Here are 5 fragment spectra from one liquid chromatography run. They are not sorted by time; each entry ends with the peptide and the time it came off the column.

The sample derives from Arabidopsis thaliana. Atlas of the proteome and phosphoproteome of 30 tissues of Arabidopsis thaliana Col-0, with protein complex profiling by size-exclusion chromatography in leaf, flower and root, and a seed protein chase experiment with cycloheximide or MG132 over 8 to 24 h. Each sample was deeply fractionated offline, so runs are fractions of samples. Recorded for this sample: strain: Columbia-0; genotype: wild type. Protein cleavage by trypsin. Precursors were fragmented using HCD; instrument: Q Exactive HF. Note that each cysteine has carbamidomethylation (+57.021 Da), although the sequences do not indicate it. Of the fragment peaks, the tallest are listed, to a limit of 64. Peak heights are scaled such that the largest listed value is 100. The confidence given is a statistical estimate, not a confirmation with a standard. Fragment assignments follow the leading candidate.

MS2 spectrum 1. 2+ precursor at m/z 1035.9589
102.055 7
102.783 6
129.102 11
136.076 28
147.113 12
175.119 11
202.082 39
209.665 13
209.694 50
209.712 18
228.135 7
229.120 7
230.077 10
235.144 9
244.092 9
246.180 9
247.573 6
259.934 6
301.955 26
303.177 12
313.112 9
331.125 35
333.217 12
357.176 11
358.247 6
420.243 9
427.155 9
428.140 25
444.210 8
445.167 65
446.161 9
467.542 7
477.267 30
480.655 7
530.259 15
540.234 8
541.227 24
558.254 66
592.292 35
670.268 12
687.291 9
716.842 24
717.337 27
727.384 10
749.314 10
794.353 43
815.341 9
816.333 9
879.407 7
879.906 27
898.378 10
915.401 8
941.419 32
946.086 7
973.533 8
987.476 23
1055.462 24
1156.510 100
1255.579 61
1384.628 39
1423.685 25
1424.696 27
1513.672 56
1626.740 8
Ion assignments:
147.113  y1 +K
246.180  y2 +V
333.217  y3 +S
420.243  y4 +S
477.267  y5 +G
592.292  y6 +N[+0.9840]
794.353  y8 +SD
941.419  y9 +F
1055.462  y10 +N
1156.510  y11 +T
1255.579  y12 +V
1384.628  y13 +E
1513.672  y14 +E
1626.740  y15 +I
202.082  b2 +NS
331.125  b3 +E
445.167  b4 +N
558.254  b5 +I
687.291  b6 +E
816.333  b7 +E
915.401  b8 +V
129.102  y1-H2O
313.112  b3-H2O
427.155  b4-H2O
428.140  b4-NH3
540.234  b5-H2O
541.227  b5-NH3
670.268  b6-NH3
898.378  b8-NH3
530.259  a5
228.135  int(NI)
229.120  int(EV)
244.092  int(EN)
357.176  int(ENI)
444.210  int(SENI)
102.055  imm(E)
Candidate: NSENIEEVTNFSDN[+0.9840]GSSVK
Match confidence: 99%
RT: 68.3 min

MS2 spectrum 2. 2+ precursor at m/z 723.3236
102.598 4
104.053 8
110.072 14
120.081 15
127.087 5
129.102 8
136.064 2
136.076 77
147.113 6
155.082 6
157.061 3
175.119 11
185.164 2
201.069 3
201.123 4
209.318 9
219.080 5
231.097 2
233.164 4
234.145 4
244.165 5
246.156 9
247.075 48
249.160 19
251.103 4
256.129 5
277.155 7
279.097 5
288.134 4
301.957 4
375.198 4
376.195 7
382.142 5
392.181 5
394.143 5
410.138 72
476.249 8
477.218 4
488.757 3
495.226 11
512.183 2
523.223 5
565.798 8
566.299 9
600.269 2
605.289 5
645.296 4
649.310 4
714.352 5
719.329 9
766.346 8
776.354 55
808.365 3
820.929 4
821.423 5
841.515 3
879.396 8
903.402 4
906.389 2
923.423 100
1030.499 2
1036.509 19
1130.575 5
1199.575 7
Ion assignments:
175.119  y1 +R
246.156  y2 +A
375.198  y3 +E
476.249  y4 +T
605.289  y5 +E
719.329  y6 +N
776.354  y7 +G
923.423  y8 +F
1036.509  y9 +I
1199.575  y10 +Y
247.075  b2 +MD
410.138  b3 +Y
523.223  b4 +I
906.389  y8-NH3
219.080  a2
382.142  a3
495.226  a4
231.097  int(ET)
249.160  int(YI-CO)
251.103  int(DY-CO)
277.155  int(YI)
279.097  int(DY)
392.181  int(DYI)
104.053  imm(M)
120.081  imm(F)
136.076  imm(Y)
Candidate: MDYIFGNETEAR
Match confidence: 99%
RT: 73.4 min

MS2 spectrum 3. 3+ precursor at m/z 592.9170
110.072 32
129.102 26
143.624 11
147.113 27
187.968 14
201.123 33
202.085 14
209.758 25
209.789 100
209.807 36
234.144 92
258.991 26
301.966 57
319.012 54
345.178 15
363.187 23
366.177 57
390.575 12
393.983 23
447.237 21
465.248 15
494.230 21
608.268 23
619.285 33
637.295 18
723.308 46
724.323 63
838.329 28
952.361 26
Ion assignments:
147.113  y1 +K
234.144  y2 +S
363.187  y3 +E
494.230  y4 +M
608.268  y5 +N
723.308  y6 +N[+0.9840]
838.329  y7 +D
952.361  y8 +N
366.177  b3 +EVH
465.248  b4 +V
637.295  b6 +GD
724.323  b7 +S
129.102  y1-H2O
345.178  y3-H2O
447.237  b4-H2O
619.285  b6-H2O
201.123  a2
110.072  imm(H)
Candidate: EVHVGDSTNDN[+0.9840]NMESK
Match confidence: 85%
Next best: EVHVGDSTNDNN[+0.9840]MESK (10%)
RT: 32.4 min

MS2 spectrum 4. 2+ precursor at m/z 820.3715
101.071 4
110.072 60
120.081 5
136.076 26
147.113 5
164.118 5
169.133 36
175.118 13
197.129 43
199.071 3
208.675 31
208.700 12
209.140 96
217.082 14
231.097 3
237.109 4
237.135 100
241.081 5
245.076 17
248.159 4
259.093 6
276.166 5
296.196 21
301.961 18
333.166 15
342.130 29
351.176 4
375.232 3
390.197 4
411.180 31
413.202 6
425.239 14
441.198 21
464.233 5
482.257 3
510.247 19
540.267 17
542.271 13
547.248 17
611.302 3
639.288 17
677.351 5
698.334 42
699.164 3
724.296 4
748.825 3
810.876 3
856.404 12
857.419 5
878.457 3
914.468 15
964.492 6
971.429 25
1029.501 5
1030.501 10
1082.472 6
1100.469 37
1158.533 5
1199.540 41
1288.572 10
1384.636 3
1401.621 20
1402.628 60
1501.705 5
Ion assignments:
147.113  y1 +K
248.159  y2 +T
464.233  y4 +SE
611.302  y5 +F
856.404  y8 +GST
971.429  y9 +N[+0.9840]
1100.469  y10 +E
1199.540  y11 +V
698.334  y13^2 +PV
245.076  b2 +DE
342.130  b3 +P
441.198  b4 +V
540.267  b5 +V
217.082  a2
413.202  a4
296.196  int(PVV)
425.239  int(EPVV)
120.081  imm(F)
Candidate: DEPVVEN[+0.9840]GSTFSETK
Match confidence: 99%
RT: 53.5 min

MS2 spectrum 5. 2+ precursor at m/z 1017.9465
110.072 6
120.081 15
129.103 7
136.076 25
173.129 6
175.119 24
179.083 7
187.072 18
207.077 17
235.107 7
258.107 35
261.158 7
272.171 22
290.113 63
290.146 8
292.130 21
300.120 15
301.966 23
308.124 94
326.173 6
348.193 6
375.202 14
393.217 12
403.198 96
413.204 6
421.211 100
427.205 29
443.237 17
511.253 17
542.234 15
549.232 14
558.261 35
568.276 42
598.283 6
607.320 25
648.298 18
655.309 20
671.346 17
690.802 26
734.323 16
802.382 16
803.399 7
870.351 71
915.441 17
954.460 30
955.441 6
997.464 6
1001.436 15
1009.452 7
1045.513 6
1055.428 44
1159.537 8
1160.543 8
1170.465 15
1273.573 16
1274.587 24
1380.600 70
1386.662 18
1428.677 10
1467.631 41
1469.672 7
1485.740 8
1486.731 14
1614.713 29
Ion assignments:
175.119  y1 +R
290.146  y2 +D
427.205  y3 +H
542.234  y4 +D
870.351  y7 +PCA
1055.428  y9 +GQ
1170.465  y10 +D
1380.600  y12 +PL
690.802  y12^2
1467.631  y13 +S
734.323  y13^2
1614.713  y14 +F
207.077  b1 +[+43.0058]-Y
308.124  b2 +T
421.211  b3 +I
568.276  b4 +F
655.309  b5 +S
290.113  b2-H2O
403.198  b3-H2O
179.083  a1
393.217  a3
1009.452  precursor-NH3^2
187.072  int(AD)
235.107  int(FS)
261.158  int(IF)
326.173  int(PLD)
348.193  int(IFS)
413.204  int(SPLD)
511.253  int(PLDGQ)
110.072  imm(H)
120.081  imm(F)
136.076  imm(Y)
Candidate: [+43.0058]-YTIFSPLDGQPCADHDR
Match confidence: 90%
RT: 93.2 min